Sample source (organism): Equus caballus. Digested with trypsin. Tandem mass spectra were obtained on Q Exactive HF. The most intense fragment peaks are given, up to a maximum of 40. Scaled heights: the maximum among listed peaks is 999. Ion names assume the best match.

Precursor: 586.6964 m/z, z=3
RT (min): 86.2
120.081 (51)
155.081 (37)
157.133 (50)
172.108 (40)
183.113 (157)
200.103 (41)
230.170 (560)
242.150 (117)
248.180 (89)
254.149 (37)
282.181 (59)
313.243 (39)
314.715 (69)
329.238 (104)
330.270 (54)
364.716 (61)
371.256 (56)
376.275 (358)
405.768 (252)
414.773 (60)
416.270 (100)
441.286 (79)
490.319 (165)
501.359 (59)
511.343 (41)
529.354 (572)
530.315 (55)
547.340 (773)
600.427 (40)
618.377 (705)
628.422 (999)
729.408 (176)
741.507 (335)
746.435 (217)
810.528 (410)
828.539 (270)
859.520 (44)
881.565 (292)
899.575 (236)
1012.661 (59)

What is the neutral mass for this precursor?
The neutral mass is 1757.067 Da, from (m/z − 1.00728) × 3.

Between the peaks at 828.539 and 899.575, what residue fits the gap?
The gap amounts to 71.036; the matching residue is alanine (A) at residue mass 71.037.

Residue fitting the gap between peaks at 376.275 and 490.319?
The residue matching the gap of 114.044 is asparagine (N), residue mass 114.043.

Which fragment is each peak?
- y1 +K[TMT6plex], 376.275
- y2 +N, 490.319
- y3 +G, 547.340
- y4 +A, 618.377
- y5 +Q, 746.435
- y6 +L, 859.520
- b1 +[TMT6plex]-V, 329.238
- b2 +S, 416.270
- b3 +L, 529.354
- b4 +V, 628.422
- b5 +L, 741.507
- b6 +S, 828.539
- b7 +A, 899.575
- b8 +L, 1012.661
- y3-NH3, 530.315
- y5-NH3, 729.408
- b3-H2O, 511.343
- b6-H2O, 810.528
- b7-H2O, 881.565
- a3, 501.359
- a4, 600.427
- internal-QA-CO, 172.108
- internal-QA, 200.103
- internal-LQ, 242.150
- intact tag, 230.170

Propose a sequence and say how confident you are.
[TMT6plex]-VSLVLSALQAGNK[TMT6plex]
Estimated confidence: 99%

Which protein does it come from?
Talin 2 (TLN2, F6X429), residues 1987 to 1999.

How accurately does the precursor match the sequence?
Computed m/z 586.7012, giving -8.1 ppm error.